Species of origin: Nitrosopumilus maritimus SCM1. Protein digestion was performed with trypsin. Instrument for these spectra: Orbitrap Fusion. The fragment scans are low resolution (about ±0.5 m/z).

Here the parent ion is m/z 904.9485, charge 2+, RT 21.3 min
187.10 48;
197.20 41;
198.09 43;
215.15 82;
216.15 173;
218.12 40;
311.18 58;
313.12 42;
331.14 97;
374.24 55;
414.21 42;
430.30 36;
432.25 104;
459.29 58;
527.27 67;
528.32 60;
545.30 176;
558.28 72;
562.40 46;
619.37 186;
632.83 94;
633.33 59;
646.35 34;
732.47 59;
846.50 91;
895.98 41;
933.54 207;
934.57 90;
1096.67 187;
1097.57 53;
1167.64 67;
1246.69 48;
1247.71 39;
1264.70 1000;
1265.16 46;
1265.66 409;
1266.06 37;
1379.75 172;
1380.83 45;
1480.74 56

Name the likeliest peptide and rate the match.
ITNTDPAYSNIGGMGVAK (0.99)

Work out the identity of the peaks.
a2 187.10, b2-H2O 197.20, b2 215.15, y2 218.12, b3-H2O 311.18, y4 374.24, b4 430.30, b5-H2O 527.27, b5 545.30, y6 562.40, y7 619.37, y13++ 632.83, y8 732.47, y9 846.50, precursor-H2O++ 895.98, y10 933.54, y10 iso1 934.57, y11 1096.67, y11 iso1 1097.57, y12 1167.64, y13-H2O 1246.69, y13 1264.70, y14 1379.75, y14 iso1 1380.83, y15 1480.74